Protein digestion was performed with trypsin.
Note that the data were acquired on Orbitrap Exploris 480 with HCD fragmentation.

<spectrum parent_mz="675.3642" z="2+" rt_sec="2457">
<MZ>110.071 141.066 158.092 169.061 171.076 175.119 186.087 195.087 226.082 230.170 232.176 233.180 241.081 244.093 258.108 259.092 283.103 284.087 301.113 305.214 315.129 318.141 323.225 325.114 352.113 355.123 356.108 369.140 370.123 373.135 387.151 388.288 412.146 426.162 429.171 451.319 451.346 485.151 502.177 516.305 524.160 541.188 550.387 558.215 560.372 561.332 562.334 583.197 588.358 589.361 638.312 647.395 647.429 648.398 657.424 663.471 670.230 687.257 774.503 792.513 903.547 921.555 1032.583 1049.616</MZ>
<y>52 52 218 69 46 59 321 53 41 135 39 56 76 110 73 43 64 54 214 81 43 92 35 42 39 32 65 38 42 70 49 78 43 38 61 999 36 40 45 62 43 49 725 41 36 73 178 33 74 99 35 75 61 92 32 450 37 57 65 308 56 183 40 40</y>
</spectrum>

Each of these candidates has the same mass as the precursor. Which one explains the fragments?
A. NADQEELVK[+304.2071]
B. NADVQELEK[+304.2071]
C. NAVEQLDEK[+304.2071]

Answer: A (NADQEELVK[+304.2071]).

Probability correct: 0.99
Labelled peaks:
451.319,y1
550.387,y2
663.471,y3
792.513,y4
921.555,y5
1049.616,y6
186.087,b2
301.113,b3
429.171,b4
558.215,b5
687.257,b6
774.503,y4-H2O
903.547,y5-H2O
1032.583,y6-NH3
516.305,y6-H2O 2+
169.061,b2-NH3
283.103,b3-H2O
284.087,b3-NH3
412.146,b4-NH3
541.188,b5-NH3
670.230,b6-NH3
158.092,a2
241.081,internal-EE-H2O
244.093,internal-DQ
258.108,internal-QE
259.092,internal-EE
315.129,internal-ADQ
355.123,internal-DQE-H2O
369.140,internal-QEE-H2O
373.135,internal-DQE
387.151,internal-QEE
502.177,internal-DQEE
305.214,tag ion